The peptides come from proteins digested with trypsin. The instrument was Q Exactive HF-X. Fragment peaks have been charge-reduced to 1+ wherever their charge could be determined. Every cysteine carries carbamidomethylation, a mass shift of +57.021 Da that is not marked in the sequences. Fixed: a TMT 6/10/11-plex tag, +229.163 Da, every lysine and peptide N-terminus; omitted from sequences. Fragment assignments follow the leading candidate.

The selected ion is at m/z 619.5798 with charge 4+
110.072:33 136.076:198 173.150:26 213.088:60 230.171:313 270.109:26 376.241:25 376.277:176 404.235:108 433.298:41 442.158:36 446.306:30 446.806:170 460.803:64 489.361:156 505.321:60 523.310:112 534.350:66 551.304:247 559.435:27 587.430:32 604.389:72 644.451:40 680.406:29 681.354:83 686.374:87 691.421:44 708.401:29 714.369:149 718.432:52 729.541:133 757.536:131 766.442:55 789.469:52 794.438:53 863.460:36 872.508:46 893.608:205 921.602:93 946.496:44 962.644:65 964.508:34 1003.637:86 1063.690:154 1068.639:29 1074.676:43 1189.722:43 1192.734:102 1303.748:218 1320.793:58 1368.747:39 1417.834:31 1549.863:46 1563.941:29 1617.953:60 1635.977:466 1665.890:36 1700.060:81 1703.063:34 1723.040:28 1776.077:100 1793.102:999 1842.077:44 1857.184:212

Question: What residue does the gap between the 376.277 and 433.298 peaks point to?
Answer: That is a gap of 57.021, so it matches glycine (G) (residue mass 57.021).

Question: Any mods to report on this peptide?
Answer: Negative.

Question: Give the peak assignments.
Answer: [(136.076, "imm(Y)"), (230.171, "cleaved tag"), (270.109, "PDG internal"), (376.241, "a2"), (376.277, "y1"), (404.235, "b2"), (433.298, "y2"), (442.158, "PDGGD internal"), (446.306, "y4++"), (523.310, "a3"), (534.350, "y3"), (551.304, "b3"), (686.374, "a4"), (714.369, "b4"), (962.644, "y5"), (1063.690, "y6"), (1192.734, "y7"), (1320.793, "y8"), (1549.863, "y11")]

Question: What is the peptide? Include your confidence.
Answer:
1) SSFYPDGGDQETAKTGK (99%)